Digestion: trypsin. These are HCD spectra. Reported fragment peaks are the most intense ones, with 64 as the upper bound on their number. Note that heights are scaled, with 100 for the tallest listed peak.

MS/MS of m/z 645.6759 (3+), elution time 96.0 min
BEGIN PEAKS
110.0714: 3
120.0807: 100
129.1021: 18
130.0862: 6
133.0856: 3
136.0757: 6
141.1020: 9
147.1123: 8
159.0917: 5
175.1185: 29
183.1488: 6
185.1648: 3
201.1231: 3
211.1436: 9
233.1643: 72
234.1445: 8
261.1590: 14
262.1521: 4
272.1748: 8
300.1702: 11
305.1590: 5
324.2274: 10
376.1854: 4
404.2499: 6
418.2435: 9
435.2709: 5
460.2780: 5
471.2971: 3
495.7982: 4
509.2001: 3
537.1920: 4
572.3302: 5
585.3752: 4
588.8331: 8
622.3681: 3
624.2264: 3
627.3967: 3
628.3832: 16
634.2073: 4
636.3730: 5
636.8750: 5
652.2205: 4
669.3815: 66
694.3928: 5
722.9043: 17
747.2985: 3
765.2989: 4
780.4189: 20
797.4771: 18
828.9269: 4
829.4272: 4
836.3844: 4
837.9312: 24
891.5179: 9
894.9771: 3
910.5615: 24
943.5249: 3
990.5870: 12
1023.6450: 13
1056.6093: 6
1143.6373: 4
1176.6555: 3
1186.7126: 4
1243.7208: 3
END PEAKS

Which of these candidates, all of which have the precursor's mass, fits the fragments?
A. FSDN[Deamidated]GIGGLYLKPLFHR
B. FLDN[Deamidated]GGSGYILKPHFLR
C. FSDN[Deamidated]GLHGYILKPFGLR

B, that is, FLDN[Deamidated]GGSGYILKPHFLR. b and y ions matched: 8 for A, 16 for B and 1 for C.

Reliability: 99%
Fragment ions:
ion	m/z
H immonium	110.0714
F immonium	120.0807
Y immonium	136.0757
y1	175.1185
a2	233.1643
b2	261.1590
b3	376.1854
y3-17	418.2435
y3	435.2709
y4	572.3302
y10^2	622.3681
y5	669.3815
y12^2	694.3928
y13^2	722.9043
y14^2	780.4189
y6	797.4771
y15-18^2	828.9269
y15-18^2+i	829.4272
y15^2	837.9312
y7	910.5615
y8	1023.6450
y9	1186.7126
y10	1243.7208